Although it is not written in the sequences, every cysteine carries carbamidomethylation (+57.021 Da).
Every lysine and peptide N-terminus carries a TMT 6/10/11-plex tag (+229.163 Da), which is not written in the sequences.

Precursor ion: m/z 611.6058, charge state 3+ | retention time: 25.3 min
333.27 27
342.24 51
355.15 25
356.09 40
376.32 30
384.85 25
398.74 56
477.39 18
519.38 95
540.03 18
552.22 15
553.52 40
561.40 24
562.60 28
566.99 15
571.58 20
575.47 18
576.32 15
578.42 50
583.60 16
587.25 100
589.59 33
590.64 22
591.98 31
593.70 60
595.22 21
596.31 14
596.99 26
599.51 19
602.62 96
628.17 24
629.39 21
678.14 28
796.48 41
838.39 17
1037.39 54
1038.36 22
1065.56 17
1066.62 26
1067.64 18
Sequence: DHSNLPDDDYCPR (0.90)
Mods: only the fixed ones; Explained intensity: 28%; Cleavages seen: 4 of 12; Protein: Tyrosine-protein kinase BAZ1B (Baz1b, Q9Z277); Residues: 944-956; Protein's organism: Mus musculus; Measured neutral mass: 1831.796 Da; Residues whose order the peaks leave open: D1-N4, P6-D8, Y10-R13
Fragment ions: 595.22 [y_4+], 1037.39 [y_8+], 519.38 [y_8++], 342.24 [b_4++], 796.48 [b_5+], 398.74 [b_5++], 562.60 [b_8++], 1038.36 [y_8+ M+1]

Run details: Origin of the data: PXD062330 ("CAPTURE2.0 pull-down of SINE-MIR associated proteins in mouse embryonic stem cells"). Derived from Mus musculus. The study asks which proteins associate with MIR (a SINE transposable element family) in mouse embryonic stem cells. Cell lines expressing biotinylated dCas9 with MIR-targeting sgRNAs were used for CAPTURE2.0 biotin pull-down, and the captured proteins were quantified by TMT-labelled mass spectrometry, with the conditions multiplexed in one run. Recorded for this sample: strain: embryonic stem cells; material: cells; extract: CAPTURE2.0 biotin pull-down (biotinylated dCas9 with MIR-targeting sgRNAs). The proteins had been digested by trypsin. Instrument and fragmentation method: Orbitrap Eclipse, CID. Fragment tolerance: 0.5 m/z.